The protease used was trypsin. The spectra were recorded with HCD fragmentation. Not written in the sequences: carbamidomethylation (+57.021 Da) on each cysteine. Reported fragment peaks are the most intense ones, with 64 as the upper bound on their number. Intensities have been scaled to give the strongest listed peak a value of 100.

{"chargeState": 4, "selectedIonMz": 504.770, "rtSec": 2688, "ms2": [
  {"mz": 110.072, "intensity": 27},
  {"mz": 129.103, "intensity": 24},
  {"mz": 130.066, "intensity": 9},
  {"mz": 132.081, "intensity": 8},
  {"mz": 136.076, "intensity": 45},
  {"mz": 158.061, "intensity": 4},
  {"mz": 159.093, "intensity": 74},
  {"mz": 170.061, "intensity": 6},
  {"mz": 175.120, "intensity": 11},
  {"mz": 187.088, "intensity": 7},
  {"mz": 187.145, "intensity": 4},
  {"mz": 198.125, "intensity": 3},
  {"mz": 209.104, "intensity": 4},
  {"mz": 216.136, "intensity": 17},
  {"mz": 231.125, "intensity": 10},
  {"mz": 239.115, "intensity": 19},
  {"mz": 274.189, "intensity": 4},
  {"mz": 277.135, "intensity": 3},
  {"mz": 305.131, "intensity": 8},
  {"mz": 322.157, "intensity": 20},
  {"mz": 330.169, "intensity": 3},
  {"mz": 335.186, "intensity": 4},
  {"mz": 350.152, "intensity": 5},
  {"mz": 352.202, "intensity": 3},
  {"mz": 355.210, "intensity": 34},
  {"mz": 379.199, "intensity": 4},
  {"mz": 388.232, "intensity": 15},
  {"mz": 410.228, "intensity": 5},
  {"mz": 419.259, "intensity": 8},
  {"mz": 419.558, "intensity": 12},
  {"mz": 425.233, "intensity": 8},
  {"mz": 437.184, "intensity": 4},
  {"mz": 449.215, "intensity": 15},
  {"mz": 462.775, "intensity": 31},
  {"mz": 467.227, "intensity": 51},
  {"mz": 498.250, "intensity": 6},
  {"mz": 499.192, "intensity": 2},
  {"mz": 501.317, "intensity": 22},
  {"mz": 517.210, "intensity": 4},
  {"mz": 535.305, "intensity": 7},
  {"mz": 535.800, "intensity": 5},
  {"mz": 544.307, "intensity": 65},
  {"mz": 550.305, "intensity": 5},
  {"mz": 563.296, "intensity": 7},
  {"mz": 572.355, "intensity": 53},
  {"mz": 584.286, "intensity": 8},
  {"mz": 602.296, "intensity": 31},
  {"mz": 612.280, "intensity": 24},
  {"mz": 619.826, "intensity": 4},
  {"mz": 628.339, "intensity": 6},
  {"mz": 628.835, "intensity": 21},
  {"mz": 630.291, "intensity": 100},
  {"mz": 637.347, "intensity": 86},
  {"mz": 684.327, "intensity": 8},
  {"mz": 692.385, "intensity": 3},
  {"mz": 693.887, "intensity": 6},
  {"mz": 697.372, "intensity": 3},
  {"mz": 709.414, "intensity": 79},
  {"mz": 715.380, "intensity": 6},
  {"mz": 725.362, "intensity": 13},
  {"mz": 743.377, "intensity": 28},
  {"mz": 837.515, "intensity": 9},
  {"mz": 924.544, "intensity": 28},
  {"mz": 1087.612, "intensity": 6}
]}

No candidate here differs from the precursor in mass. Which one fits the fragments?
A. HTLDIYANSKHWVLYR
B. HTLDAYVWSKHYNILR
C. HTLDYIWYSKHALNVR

C; HTLDYIWYSKHALNVR. b and y ions matched in the spectrum: 7 for A, 4 for B and 21 for C.

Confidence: confident
Fragment matches: 110.072 (immonium H) | 136.076 (immonium Y) | 159.093 (immonium W) | 175.120 (y1) | 198.125 (internal SK-H2O) | 209.104 (internal HA) | 216.136 (internal SK) | 239.115 (b2) | 274.189 (y2) | 322.157 (internal WY-CO) | 330.169 (internal TLD) | 350.152 (internal WY) | 352.202 (b3) | 355.210 (y6^2) | 379.199 (internal YSK) | 388.232 (y3) | 419.259 (y7^2) | 425.233 (y10^3) | 437.184 (internal WYS) | 449.215 (b4-H2O) | 462.775 (y8^2) | 467.227 (b4) | 501.317 (y4) | 535.305 (y9-H2O^2) | 544.307 (y9^2) | 572.355 (y5) | 602.296 (a5) | 612.280 (b5-H2O) | 628.339 (y10-H2O^2) | 628.835 (y10-NH3^2) | 630.291 (b5) | 637.347 (y10^2) | 692.385 (y6-NH3) | 693.887 (y11^2) | 709.414 (y6) | 715.380 (a6) | 725.362 (b6-H2O) | 743.377 (b6) | 837.515 (y7) | 924.544 (y8) | 1087.612 (y9)